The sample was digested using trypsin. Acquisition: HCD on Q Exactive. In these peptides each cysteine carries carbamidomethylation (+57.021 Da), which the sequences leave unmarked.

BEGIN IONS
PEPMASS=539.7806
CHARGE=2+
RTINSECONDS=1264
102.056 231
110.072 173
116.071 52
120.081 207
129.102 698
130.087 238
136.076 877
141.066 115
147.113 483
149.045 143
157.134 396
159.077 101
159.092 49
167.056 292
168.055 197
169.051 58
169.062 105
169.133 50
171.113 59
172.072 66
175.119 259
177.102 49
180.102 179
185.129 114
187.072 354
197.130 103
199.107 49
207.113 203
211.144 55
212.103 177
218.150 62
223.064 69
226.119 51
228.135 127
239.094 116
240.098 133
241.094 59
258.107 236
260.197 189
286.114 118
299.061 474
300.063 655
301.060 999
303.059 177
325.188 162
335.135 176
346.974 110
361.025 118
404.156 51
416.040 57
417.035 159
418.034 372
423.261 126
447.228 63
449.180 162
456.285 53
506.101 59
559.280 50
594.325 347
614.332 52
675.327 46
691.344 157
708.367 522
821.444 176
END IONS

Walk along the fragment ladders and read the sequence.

The precursor at m/z 539.7806 with charge 2+ has a neutral mass of 1077.547 Da.

y series, read from the C-terminus, starting from water plus a proton (19.018):
y1 147.113: +128.095 = K
y2 260.197: +113.084 = L/I
y3 423.261: +163.064 = Y
y5 594.325: +171.064 = a gap, perhaps G + N
y6 708.367: +114.042 = N
y7 821.444: +113.077 = L/I
Delta (MH+ - last y): 257.11 = a gap, perhaps A + W, or E + Q

b-ion ladder, read starting at the N-terminus, from a single proton (1.007):
b? 187.072: +186.065 = a gap, perhaps W, or A + D, or E + G
b? 258.107: +71.035 = A

Together the steps give (186.065 Da)ALN(171.064 Da)YLK, with each open stretch written as its mass. Each L may be isoleucine.

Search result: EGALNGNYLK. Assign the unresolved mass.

186.065 Da is EG, whose residues add up to 186.064.
171.064 Da is GN, whose residues add up to 171.064.
The peptide's calculated mass is 1077.545 Da.

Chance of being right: 99%
Interpreted peaks: a1 (102.056), y1-H2O (129.102), y1-NH3 (130.087), imm(Y) (136.076), y1 (147.113), a2 (159.077), b2-H2O (169.062), b2 (187.072), b3-H2O (240.098), b3 (258.107), y2 (260.197), internal-NGN (286.114), internal-GNY (335.135), y3 (423.261), internal-NGNY (449.180), y5 (594.325), y6-NH3 (691.344), y6 (708.367), y7 (821.444)